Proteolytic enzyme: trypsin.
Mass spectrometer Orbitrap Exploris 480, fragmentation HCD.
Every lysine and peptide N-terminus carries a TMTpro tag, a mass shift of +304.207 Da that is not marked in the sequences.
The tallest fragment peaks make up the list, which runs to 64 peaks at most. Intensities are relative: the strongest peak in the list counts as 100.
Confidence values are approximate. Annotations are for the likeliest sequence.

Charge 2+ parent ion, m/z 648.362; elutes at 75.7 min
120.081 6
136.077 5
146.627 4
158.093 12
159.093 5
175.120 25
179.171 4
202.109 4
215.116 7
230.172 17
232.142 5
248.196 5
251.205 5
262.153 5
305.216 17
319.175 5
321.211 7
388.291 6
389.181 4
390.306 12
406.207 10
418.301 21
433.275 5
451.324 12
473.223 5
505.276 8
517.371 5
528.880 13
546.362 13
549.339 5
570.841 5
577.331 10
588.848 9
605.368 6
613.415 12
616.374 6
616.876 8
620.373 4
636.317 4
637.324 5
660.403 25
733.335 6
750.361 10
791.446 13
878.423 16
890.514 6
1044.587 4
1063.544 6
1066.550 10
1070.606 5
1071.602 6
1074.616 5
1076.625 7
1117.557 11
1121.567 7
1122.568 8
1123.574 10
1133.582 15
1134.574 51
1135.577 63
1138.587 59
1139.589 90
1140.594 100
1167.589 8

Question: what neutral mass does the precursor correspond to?
It comes to 1294.709 Da, via (m/z − 1.00728) × 2.

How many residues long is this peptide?
9 residues.

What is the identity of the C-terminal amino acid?
R (arginine).

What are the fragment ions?
y1 (175.120) | y2 (232.142) | y3 (319.175) | y4 (406.207) | y5 (505.276) | y6 (636.317) | y7 (750.361) | y8 (878.423) | b1 (418.301) | b2 (546.362) | b3 (660.403) | b4 (791.446) | b5 (890.514) | y1-NH3 (158.093) | y2-NH3 (215.116) | y4-NH3 (389.181) | y7-NH3 (733.335) | a1 (390.306) | int QNMV (473.223) | intact tag (305.216)

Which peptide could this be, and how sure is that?
IQNMVSSGR
Estimated probability: 0.99

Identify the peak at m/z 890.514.
It is b5 at m/z 890.514: the first 5 residues (IQNMV), charge 1+.

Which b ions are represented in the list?
b1, b2, b3, b4 and b5.